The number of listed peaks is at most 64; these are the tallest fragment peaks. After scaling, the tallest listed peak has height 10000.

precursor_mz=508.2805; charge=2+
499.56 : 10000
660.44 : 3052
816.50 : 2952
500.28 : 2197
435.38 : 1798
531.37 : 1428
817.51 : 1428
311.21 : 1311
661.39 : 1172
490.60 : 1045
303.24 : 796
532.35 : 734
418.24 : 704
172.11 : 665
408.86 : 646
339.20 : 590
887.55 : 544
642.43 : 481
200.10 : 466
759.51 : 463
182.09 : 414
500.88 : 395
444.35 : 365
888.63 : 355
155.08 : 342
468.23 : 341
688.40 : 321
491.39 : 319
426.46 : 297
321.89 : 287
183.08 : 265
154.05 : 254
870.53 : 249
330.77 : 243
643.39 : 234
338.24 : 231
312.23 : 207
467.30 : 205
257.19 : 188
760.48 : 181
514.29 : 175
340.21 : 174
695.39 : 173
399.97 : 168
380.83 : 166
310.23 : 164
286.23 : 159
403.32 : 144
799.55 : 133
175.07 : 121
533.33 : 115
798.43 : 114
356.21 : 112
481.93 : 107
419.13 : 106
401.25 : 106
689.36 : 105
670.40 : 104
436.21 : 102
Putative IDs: {"QAGVEIDRK": "high"}
Precursor mass error: +0.6 ppm | Explained intensity: 74% | Observed mass: 1014.546 Da | Residues whose order the peaks leave open: R8-K9
What each peak is:
prec-H2O++: 499.56
y5+: 660.44
y7+: 816.50
b8++ or y8-H2O++: 435.38
y4+: 531.37
y7+ M+1: 817.51
y5+ M+1: 661.39
y2+: 303.24
y3+: 418.24
a2+: 172.11
y7++: 408.86
b4-NH3+: 339.20
y8+: 887.55
y5-H2O+: 642.43
b2+: 200.10
y6+: 759.51
b2-H2O+: 182.09
y8++: 444.35
y8+ M+1: 888.63
b5-NH3+: 468.23
y8-NH3+: 870.53
y5++: 330.77
b4-H2O+: 338.24
b5-H2O+: 467.30
y6+ M+1: 760.48
b4+: 356.21
y3+ M+1: 419.13

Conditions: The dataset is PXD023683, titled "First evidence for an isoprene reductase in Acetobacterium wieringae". Sample details: organism: enrichment culture (Acetobacterium wieringae and Comamonas sp.); material: cells; medium: H2/bicarbonate minimal medium; treatment: no isoprene; time: 10 days. Protease used: trypsin. Spectra were recorded on Orbitrap Fusion Lumos using HCD fragmentation. Expect fragment mass errors of up to 0.5 m/z.